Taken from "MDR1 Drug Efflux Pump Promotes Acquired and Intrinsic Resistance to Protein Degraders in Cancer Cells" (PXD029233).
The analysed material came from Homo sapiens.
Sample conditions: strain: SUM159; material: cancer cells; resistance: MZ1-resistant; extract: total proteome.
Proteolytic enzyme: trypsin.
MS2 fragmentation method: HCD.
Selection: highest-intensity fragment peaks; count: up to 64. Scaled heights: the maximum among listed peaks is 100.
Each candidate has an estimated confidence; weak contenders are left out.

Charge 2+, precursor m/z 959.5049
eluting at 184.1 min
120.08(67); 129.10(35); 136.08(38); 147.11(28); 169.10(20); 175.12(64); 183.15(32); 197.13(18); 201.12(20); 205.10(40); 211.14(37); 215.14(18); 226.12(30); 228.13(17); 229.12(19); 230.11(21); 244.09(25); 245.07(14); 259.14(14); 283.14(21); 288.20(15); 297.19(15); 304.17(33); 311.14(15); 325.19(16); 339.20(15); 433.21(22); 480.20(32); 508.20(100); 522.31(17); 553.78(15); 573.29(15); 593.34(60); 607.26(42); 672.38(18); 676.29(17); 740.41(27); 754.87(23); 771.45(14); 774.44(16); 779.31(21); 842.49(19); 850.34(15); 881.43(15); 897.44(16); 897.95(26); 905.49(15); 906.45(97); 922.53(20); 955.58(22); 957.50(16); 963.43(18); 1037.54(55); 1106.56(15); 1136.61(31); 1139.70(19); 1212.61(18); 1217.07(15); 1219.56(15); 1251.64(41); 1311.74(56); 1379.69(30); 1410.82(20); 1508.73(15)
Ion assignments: 175.12 is y1; 288.20 is y2; 672.38 is y6; 771.45 is y7; 842.49 is y8; 955.58 is y9; 1139.70 is y11; 1311.74 is y13; 1410.82 is y14; 774.44 is y15^2+; 508.20 is b5; 607.26 is b6; 779.31 is b8; 850.34 is b9; 963.43 is b10; 480.20 is a5; 228.13 is GGL internal; 244.09 is GDA internal
Plausible peptides:
1. C(+39.99)GGLHVGDAILAVNGVNLR (70%)